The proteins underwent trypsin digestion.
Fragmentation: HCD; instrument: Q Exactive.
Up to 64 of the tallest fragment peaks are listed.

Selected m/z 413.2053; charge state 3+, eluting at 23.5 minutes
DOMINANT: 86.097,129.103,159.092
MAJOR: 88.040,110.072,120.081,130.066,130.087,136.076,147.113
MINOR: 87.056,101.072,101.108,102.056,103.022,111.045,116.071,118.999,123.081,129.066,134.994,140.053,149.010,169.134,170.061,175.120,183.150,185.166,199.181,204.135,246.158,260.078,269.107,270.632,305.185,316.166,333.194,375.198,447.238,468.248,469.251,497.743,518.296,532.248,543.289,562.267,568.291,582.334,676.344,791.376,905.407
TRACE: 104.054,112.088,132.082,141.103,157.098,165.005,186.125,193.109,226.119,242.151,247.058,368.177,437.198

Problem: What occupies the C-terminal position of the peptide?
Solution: The residue is lysine (K).

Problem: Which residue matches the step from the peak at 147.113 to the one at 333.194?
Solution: A gap of 186.081 fits tryptophan (W), residue mass 186.079.

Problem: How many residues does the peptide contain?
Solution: Residues: 9.

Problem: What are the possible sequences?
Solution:
1. DKRFEDNWK | confident, 99%

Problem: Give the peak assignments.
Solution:
- imm(N), 87.06
- a1, 88.04
- imm(K), 101.11
- imm(E), 102.06
- imm(R-17), 112.09
- imm(F), 120.08
- y1-18, 129.10
- y1-17, 130.09
- y1, 147.11
- imm(W), 159.09
- b2-18, 226.12
- y2-17, 316.17
- y2, 333.19
- y3, 447.24
- y7^2, 497.74
- y4, 562.27
- b5, 676.34
- b6, 791.38
- b7, 905.41

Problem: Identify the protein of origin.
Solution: Nitrite oxidoreductase subunit A (narG, Q1PZD8, Kuenenia stuttgartiensis), residues 751 to 759.

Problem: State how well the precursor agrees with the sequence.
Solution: m/z (calc) = 413.2035; error = +4.3 ppm.

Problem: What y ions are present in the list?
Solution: y1, y2, y3, y4 and y7.